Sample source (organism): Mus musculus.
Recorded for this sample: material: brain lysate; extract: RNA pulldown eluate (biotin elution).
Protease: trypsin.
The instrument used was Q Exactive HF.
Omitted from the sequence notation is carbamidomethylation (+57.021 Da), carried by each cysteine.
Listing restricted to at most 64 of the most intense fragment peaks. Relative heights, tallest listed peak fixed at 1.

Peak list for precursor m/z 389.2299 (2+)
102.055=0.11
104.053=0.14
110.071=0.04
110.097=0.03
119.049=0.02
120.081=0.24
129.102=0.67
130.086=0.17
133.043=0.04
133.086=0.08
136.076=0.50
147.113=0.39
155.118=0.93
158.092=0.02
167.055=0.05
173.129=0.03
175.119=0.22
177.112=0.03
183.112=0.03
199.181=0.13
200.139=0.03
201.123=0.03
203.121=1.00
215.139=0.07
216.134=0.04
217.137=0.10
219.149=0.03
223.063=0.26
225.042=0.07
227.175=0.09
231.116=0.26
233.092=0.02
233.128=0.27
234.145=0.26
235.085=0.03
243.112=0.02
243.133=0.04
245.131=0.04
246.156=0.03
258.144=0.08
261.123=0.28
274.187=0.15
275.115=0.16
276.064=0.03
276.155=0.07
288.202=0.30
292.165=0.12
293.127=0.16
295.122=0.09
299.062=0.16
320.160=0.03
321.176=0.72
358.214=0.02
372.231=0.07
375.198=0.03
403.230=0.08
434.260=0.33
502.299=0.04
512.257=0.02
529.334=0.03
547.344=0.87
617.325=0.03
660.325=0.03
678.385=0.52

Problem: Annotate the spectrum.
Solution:
147.113: y1 +K
234.145: y2 +S
321.176: y3 +S
434.260: y4 +I
547.344: y5 +L
678.385: y6 +M
231.116: b2 +VM
129.102: y1-H2O
130.086: y1-NH3
216.134: y2-H2O
529.334: y5-H2O
203.121: a2
173.129: int IS-CO
183.112: int IS-H2O
199.181: int LI-CO
201.123: int IS
217.137: int ML-CO
227.175: int LI
245.131: int ML
358.214: int MLI
104.053: imm. M

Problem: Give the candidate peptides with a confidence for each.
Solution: VMLISSK
Chance of being right: 0.99

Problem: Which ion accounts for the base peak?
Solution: The identity of the m/z 203.121 peak is a2: the first 2 residues (VM), charge 1+, minus CO.